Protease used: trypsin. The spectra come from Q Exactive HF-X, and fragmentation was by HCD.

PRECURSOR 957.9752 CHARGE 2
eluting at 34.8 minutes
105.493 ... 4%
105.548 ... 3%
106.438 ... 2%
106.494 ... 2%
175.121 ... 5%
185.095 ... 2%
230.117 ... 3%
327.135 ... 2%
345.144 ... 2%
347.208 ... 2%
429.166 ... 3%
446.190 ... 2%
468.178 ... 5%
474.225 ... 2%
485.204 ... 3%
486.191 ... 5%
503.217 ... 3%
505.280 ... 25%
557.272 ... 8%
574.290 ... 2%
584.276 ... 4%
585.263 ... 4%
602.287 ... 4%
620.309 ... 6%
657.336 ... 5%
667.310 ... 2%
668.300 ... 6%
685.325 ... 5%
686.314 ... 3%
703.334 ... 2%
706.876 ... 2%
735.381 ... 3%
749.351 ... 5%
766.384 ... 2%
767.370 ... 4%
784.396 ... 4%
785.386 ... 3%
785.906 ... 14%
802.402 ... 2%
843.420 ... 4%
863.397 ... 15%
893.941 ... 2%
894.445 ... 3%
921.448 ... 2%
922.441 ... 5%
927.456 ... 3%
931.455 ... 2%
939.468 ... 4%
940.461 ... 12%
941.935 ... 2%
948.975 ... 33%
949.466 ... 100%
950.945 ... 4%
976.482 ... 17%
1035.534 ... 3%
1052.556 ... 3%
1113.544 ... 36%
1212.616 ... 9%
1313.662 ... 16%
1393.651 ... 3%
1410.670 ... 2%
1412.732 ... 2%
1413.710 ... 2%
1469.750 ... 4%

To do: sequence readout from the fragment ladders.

The precursor ion (m/z 957.9752, charge 2+) has a neutral mass of 1913.936 Da.

y series, C-terminal end first, starting from the mass of water plus a proton (19.018):
y1 175.121: +156.103 = R
y3 347.208: +172.087 = a gap that may be A + T (this step gives no order)
y5 505.280: +158.072 = a gap that may be A + S, or G + T (this step gives no order)
y6 620.309: +115.029 = D
y7 749.351: +129.042 = E
y8 863.397: +114.046 = N
y9 976.482: +113.085 = L/I
y10 1113.544: +137.062 = H
y11 1212.616: +99.072 = V
y12 1313.662: +101.046 = T
y13 1412.732: +99.070 = V
y14 1469.750: +57.018 = G
Subtracting the last y ion from MH+: 445.19 = a gap, not read here

b ions, from the N-terminus, starting at a proton (1.007):
b2 230.117: +229.110 = a gap that may be Q + T (this step gives no order)
b3 345.144: +115.027 = D
b4 446.190: +101.046 = T
b5 503.217: +57.027 = G
b6 602.287: +99.070 = V
b7 703.334: +101.047 = T
b8 802.402: +99.068 = V
b9 939.468: +137.066 = H
b10 1052.556: +113.088 = L/I
b 1410.670: +358.114 = a gap, not read here

Partial sequence: [gap 229.110]DTGVTVHLNED[gap 158.072][gap 172.087]R. Leu and Ile weigh the same, so both are written L.

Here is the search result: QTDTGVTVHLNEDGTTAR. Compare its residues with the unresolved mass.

229.110 = QT (calculated 229.106)
158.072 = GT (calculated 158.069)
172.087 = TA (calculated 172.085)
The peptide's calculated mass is 1913.908 Da.

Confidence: 99%
Peak annotations: 175.121 y1 | 230.117 b2 | 327.135 b3-H2O | 345.144 b3 | 347.208 y3 | 429.166 b4-NH3 | 446.190 b4 | 485.204 b5-H2O | 486.191 b5-NH3 | 503.217 b5 | 505.280 y5 | 557.272 y10^2 | 574.290 a6 | 584.276 b6-H2O | 585.263 b6-NH3 | 602.287 b6 | 620.309 y6 | 657.336 y12^2 | 685.325 b7-H2O | 686.314 b7-NH3 | 703.334 b7 | 706.876 y13^2 | 735.381 y14^2 | 749.351 y7 | 784.396 b8-H2O | 785.386 b8-NH3 | 785.906 y15^2 | 802.402 b8 | 843.420 y16^2 | 863.397 y8 | 893.941 y17^2 | 894.445 y17^2 13C | 921.448 b9-H2O | 922.441 b9-NH3 | 939.468 b9 | 948.975 precursor-H2O^2 | 949.466 precursor-NH3^2 | 976.482 y9 | 1035.534 b10-NH3 | 1052.556 b10 | 1113.544 y10 | 1212.616 y11 | 1313.662 y12 | 1393.651 b13-NH3 | 1410.670 b13 | 1412.732 y13 | 1469.750 y14